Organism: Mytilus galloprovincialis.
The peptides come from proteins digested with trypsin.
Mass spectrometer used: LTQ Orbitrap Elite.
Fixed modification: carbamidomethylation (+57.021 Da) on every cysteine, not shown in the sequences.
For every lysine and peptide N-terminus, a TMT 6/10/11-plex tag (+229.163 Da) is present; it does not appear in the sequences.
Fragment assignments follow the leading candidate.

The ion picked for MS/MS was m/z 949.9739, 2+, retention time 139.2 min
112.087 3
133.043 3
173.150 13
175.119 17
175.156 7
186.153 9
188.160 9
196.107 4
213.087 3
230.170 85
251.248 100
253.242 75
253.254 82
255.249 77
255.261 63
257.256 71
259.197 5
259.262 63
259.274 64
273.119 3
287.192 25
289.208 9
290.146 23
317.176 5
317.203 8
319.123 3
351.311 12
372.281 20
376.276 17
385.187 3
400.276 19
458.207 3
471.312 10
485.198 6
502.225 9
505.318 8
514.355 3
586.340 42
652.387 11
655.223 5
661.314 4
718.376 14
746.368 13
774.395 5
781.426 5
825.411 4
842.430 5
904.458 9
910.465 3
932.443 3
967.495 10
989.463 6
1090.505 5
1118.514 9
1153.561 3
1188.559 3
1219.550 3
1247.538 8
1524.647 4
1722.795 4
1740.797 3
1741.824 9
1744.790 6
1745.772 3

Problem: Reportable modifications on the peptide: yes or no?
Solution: None.

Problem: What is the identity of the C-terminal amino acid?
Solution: K = lysine.

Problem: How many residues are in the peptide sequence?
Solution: Length: 12 residues.

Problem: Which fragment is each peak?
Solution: immonium C(cam) = 133.043, cleaved tag = 230.170, a(1) = 259.197, b(1) = 287.192, a(2) = 372.281, y(1) = 376.276, b(2) = 400.276, b(3) = 471.312, y(2) = 505.318, b(4) = 586.340, y(3) = 652.387, a(5) = 718.376, b(5) = 746.368, y(4) = 781.426, a(6) = 904.458, y(5) = 910.465, b(6) = 932.443, y(6) = 967.495, b(7) = 989.463, b(8) = 1118.514, y(7) = 1153.561, b(9) = 1247.538

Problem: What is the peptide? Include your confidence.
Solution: GLADCWGEEFEK
Match confidence: very strong, 99%

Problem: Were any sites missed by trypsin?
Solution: Count: 0.

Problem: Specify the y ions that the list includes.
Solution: y1, y2, y3, y4, y5, y6 and y7.

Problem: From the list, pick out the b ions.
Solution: b1, b2, b3, b4, b5, b6, b7, b8 and b9.

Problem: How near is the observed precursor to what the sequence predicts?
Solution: m/z (calc) = 949.9716; error = +2.4 ppm.